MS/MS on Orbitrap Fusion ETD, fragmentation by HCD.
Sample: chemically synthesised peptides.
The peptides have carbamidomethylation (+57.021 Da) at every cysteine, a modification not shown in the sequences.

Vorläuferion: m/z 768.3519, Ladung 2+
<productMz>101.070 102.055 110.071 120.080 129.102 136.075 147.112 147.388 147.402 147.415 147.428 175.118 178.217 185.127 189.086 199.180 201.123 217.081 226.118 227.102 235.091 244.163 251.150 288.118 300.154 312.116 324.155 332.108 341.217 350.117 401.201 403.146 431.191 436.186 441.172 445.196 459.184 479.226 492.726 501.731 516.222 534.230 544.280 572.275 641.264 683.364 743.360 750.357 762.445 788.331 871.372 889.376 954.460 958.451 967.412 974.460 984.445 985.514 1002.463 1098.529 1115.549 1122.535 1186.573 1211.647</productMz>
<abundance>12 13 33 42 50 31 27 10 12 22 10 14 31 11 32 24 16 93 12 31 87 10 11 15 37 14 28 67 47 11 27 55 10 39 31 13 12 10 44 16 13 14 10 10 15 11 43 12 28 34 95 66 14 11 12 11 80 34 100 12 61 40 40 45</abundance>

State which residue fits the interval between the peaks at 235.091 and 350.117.
The step is 115.026; aspartate (D) has residue mass 115.027 and matches it.

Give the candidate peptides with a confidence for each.
SSHTNNFTILADTD
Confidence in the match: 99%

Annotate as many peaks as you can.
imm(H) 110.071, imm(F) 120.080, internal LA 185.127, y2-H2O 217.081, y2 235.091, internal ADT 288.118, internal LAD 300.154, y3-H2O 332.108, y3 350.117, internal LADT 401.201, y4-H2O 403.146, b8-H2O^2+ 436.186, b8^2+ 445.196, b9-H2O^2+ 492.726, b9^2+ 501.731, y5-H2O 516.222, y5 534.230, b6 641.264, b7 788.331, b8-H2O 871.372, b8 889.376, a9 974.460, b9-H2O 984.445, b9 1002.463, b10-NH3 1098.529, b10 1115.549, b11 1186.573

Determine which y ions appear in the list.
y2, y3 and y5.

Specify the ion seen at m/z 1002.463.
That's b9 at m/z 1002.463, in other words the first 9 residues (SSHTNNFTI), charge 1+.

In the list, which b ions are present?
b6, b7, b8, b9, b10 and b11.

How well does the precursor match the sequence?
m/z calculated: 768.3523. Resulting error: -0.5 ppm.